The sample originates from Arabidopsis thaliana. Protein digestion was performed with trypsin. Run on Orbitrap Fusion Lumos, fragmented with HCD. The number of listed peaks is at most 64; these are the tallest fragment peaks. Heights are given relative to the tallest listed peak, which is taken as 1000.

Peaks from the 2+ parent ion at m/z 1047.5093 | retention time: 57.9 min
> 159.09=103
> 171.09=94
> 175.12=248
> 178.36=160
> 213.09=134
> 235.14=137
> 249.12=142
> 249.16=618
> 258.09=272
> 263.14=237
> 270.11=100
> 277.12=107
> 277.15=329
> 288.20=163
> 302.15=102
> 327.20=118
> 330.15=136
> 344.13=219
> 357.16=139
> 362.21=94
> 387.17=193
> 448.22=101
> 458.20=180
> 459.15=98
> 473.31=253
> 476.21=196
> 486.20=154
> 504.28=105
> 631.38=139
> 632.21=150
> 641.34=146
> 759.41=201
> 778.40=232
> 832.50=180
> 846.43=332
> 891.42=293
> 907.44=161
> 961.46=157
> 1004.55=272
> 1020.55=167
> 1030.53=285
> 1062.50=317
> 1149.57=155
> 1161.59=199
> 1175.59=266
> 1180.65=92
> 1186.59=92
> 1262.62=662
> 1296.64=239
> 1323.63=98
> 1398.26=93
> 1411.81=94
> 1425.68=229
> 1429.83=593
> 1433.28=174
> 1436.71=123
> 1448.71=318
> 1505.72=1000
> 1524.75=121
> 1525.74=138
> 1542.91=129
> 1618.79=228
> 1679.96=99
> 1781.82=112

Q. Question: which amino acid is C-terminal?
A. Arginine [R].

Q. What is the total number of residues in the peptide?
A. Residues: 19.

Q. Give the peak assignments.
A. y13 at 1505.72 | y11 at 1262.62 | y7 at 846.43 | y12 at 1448.71 | y9 at 1062.50 | y10 at 1175.59 | y1 at 175.12 | y14 at 1618.79 | b5 at 476.21 | b4-H2O at 387.17 | b5-H2O at 458.20 | y2 at 288.20 | y8 at 961.46 | a2 at 249.12 | b3-H2O at 330.15 | b2 at 277.12 | y4 at 504.28 | Imm-W at 159.09 | a5 at 448.22

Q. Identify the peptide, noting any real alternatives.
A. EFAGAIGWSLTDNEVSELR
Confidence in the match: 99%